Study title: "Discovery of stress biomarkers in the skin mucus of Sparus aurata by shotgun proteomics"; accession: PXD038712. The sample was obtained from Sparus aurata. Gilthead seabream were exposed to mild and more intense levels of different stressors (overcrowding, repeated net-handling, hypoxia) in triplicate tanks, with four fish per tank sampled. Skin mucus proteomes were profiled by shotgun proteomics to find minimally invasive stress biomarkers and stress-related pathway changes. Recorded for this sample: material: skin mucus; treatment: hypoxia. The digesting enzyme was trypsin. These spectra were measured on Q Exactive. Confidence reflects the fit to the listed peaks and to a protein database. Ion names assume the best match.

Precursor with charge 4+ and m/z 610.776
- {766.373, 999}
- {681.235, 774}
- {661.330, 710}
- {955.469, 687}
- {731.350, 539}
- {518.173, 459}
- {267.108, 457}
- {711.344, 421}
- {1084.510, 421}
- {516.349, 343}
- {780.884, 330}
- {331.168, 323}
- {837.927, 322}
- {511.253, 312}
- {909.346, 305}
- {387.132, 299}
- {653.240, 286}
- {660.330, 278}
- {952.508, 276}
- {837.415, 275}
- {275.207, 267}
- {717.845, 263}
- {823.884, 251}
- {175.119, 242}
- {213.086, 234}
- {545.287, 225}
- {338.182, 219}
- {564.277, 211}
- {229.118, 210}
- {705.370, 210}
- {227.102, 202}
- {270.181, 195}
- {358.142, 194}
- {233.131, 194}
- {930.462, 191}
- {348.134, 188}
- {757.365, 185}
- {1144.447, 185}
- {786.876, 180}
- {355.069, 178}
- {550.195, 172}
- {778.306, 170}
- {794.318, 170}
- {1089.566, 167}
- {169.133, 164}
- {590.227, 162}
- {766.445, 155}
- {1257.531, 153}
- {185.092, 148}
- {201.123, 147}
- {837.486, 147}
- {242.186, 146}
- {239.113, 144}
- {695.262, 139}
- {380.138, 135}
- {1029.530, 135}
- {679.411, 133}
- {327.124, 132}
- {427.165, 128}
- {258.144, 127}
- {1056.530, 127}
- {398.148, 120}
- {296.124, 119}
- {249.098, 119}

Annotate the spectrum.
275.207	y2
516.349	y5
679.411	y6
766.445	y7
837.486	y8
952.508	y9
1089.566	y10
545.287	y10++
660.330	y12++
717.845	y13++
766.373	y14++
511.253	y14+++
823.884	y15++
358.142	b3
518.173	b4
681.235	b5
794.318	b6
909.346	b7
757.365	y14-H2O++
653.240	a5
387.132	internal PEC[Carbamidomethyl]
550.195	internal PEC[Carbamidomethyl]Y
695.262	internal PDTEHD
778.306	internal PEC[Carbamidomethyl]YLD

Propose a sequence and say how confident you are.
MPEC[Carbamidomethyl]YLDPDTEHDASYGALKK (confident, 99%)

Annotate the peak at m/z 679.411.
Ion: y6. m/z: 679.411. Corresponds to the last 6 residues (YGALKK), charge 1+.

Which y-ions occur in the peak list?
y2, y5, y6, y7, y8, y9, y10, y12, y13, y14 and y15.